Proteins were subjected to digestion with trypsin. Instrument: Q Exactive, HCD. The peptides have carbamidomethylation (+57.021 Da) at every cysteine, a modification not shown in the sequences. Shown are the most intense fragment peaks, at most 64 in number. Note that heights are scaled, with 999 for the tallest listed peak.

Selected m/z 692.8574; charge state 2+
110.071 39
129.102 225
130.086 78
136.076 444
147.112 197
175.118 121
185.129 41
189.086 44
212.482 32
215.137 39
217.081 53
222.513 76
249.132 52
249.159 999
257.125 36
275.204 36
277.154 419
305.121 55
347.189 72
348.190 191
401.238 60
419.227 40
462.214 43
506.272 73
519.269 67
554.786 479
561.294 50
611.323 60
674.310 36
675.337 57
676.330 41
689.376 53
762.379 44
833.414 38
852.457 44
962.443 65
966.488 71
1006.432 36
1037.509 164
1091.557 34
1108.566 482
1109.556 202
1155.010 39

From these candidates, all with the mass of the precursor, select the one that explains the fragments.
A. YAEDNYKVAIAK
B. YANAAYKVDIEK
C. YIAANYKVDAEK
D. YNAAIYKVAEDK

YIAANYKVDAEK, option C.

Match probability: 99%
Annotation:
y1-H2O	129.102
y1-NH3	130.086
imm. Y	136.076
y1	147.112
int IA	185.129
a2	249.159
int AAN	257.125
b2	277.154
y3	347.189
b3	348.190
b4	419.227
y4	462.214
y9++	519.269
y10++	554.786
y5	561.294
y11++	611.323
y6	689.376
y7	852.457
y8	966.488
y9	1037.509
b10-H2O	1091.557
y10	1108.566
b10	1109.556